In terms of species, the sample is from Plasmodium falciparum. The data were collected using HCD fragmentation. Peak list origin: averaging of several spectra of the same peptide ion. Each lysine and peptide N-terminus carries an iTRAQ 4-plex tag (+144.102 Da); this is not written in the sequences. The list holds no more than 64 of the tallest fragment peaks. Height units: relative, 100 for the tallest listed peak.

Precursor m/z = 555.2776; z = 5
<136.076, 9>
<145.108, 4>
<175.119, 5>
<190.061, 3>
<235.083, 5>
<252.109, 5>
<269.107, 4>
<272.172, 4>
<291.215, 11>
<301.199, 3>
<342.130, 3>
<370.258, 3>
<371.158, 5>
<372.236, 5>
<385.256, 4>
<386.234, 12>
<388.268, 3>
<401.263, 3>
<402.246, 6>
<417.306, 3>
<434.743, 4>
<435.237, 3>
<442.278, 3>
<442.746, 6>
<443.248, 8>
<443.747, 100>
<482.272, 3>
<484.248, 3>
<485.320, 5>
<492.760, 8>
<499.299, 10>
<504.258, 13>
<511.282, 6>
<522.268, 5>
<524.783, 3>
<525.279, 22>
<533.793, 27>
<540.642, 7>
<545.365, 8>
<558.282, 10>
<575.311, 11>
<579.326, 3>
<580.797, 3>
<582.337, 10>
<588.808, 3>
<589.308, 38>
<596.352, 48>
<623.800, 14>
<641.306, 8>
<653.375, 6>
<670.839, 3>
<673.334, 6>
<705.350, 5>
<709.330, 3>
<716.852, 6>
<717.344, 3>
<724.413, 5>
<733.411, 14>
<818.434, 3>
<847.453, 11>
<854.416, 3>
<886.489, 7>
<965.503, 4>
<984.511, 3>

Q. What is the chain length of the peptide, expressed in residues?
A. Length: 20 residues.

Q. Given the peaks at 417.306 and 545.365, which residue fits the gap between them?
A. The gap amounts to 128.059; the matching residue is glutamine (Q) at residue mass 128.059.

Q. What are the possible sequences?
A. KQPEDYQYSVMMHNHPNLPR
P(correct): 99%

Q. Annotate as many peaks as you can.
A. y1 175.119 | y2 272.172 | y3 385.256 | y4 499.299 | y5 596.352 | y6 733.411 | y7 847.453 | y8 984.511 | y8++ 492.760 | y9++ 558.282 | y10++ 623.800 | y11++ 673.334 | y12++ 716.852 | b1 417.306 | b2 545.365 | b4++ 386.234 | b5 886.489 | b5++ 443.747 | b6++ 525.279 | b7++ 589.308 | b8++ 670.839 | y4-NH3 482.272 | y5-NH3 579.326 | y8-NH3++ 484.248 | b5-H2O++ 434.743 | b5-NH3++ 435.237 | b7-NH3++ 580.797 | b9-H2O++ 705.350 | internal HN 252.109 | internal MH 269.107 | internal PED 342.130 | immonium Y 136.076 | intact tag 145.108 | y12++ isotope 717.344

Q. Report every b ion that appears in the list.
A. b1, b2, b4, b5, b6, b7 and b8.

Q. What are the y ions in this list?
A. y1, y2, y3, y4, y5, y6, y7, y8, y9, y10, y11 and y12.

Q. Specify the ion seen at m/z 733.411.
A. At m/z 733.411: y6, corresponding to the last 6 residues (HPNLPR), charge 1+.